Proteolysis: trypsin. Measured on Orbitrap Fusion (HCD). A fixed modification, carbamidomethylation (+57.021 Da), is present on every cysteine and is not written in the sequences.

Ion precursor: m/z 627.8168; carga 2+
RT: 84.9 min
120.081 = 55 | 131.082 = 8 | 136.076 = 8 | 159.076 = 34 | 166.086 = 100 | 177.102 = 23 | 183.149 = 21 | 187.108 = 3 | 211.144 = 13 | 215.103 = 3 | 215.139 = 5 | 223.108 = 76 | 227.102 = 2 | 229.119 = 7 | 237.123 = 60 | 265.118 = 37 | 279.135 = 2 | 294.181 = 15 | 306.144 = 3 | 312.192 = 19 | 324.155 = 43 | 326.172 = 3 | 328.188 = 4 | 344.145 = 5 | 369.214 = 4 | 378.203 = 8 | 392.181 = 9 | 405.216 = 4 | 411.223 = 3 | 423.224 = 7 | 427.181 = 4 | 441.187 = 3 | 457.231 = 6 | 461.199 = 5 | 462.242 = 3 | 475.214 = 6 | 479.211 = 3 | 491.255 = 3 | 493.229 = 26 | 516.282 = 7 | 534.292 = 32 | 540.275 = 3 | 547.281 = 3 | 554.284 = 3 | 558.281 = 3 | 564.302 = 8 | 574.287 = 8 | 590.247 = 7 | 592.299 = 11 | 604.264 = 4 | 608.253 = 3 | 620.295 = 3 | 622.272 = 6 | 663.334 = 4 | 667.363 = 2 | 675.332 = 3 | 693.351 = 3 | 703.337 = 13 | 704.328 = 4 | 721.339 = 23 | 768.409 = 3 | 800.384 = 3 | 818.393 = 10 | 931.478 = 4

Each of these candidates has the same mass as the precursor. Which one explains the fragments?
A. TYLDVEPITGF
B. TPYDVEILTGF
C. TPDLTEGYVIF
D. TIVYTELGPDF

Best fit: A
Tally of matched b and y ions: 12 for A, 5 for B, 1 for C and 2 for D.

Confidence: almost certain, 99%
Interpreted peaks:
m/z 120.081: Imm-F
m/z 131.082: int. TG-CO
m/z 136.076: Imm-Y
m/z 159.076: int. TG
m/z 166.086: y1
m/z 183.149: int. PI-CO
m/z 187.108: int. DV-CO
m/z 211.144: int. PI
m/z 215.103: int. DV
m/z 215.139: int. IT
m/z 223.108: y2
m/z 227.102: int. EP
m/z 229.119: int. LD
m/z 237.123: a2
m/z 265.118: b2
m/z 294.181: int. PIT-H2O
m/z 306.144: y3-H2O
m/z 312.192: int. PIT
m/z 324.155: y3
m/z 326.172: int. VEP
m/z 328.188: int. LDV
m/z 344.145: int. DVE
m/z 369.214: int. PITG
m/z 378.203: b3
m/z 392.181: int. YLD
m/z 457.231: int. LDVE
m/z 475.214: b4-H2O
m/z 493.229: b4
m/z 516.282: y5-H2O
m/z 534.292: y5
m/z 564.302: a5
m/z 574.287: b5-H2O
m/z 592.299: b5
m/z 663.334: y6
m/z 703.337: b6-H2O
m/z 721.339: b6
m/z 800.384: b7-H2O
m/z 818.393: b7
m/z 931.478: b8